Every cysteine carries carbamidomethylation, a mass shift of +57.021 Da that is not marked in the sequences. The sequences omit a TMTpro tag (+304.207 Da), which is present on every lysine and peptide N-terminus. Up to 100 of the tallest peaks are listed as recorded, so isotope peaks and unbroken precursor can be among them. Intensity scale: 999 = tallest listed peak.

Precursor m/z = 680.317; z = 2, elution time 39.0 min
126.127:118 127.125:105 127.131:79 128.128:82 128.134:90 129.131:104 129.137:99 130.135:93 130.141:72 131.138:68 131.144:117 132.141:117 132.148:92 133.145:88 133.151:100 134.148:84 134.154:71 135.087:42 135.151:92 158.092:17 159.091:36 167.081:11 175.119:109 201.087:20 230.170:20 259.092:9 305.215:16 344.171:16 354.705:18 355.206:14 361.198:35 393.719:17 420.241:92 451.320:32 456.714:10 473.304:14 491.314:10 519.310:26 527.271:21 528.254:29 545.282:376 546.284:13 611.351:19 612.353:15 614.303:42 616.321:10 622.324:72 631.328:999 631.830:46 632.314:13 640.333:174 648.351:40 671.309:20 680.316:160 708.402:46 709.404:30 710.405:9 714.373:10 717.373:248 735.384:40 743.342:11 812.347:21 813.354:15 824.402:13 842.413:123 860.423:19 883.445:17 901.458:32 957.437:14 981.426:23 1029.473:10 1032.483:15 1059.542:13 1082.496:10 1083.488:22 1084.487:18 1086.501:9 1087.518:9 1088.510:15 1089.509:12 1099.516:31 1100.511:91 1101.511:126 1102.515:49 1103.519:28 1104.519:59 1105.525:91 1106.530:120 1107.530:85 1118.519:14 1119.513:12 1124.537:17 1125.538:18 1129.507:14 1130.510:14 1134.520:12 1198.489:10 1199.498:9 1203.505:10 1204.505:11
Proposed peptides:
  DVES[Phospho]PSWR, probability 99%
Mods: phosphorylation on S4 | Chemical formula: C50[13C]7H88N13[15N]2O21P | Monoisotopic mass: 1358.6192 Da | Matched intensity: 71% | Cleavages seen: 6 of 7 | Protein: Unconventional myosin-Ic (MYO1C, O00159) | Protein positions: 405-412 | Organism: Homo sapiens
Fragment ions: 126.127 is reporter ion; 127.125 is reporter ion; 127.131 is reporter ion; 128.128 is reporter ion; 128.134 is reporter ion; 129.131 is reporter ion; 129.137 is reporter ion; 130.135 is reporter ion; 130.141 is reporter ion; 131.138 is reporter ion; 131.144 is reporter ion; 132.141 is reporter ion; 132.148 is reporter ion; 133.145 is reporter ion; 133.151 is reporter ion; 134.148 is reporter ion; 134.154 is reporter ion; 135.151 is reporter ion; 158.092 is y1-NH3+; 159.091 is imm. W; 175.119 is y1+; 305.215 is cleaved tag; 344.171 is y2-NH3+; 361.198 is y2+; 420.241 is b1+; 491.314 is a2+; 519.310 is b2+; 527.271 is y4-H2O+; 528.254 is y4-NH3+; 545.282 is y4+; 546.284 is y4+ isotope; 614.303 is y5-H3PO4+; 631.328 is prec-H3PO4++; 631.830 is prec-H3PO4++ isotope; 648.351 is b3+; 671.309 is prec-H2O++; 680.316 is prec++; 717.373 is b4-H3PO4+; 743.342 is y6-H3PO4+; 842.413 is y7-H3PO4+; 901.458 is b6-H3PO4+; 981.426 is b6-H2O+

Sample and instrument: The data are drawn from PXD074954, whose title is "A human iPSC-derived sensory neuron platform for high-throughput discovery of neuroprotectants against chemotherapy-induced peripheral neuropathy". The material is from Homo sapiens. Sample details: run type: fraction series; extract: Fe-NTA phosphopeptide enrichment; fraction: 7. Peptides were produced with trypsin as the protease. MS/MS on Orbitrap Ascend, fragmentation by HCD.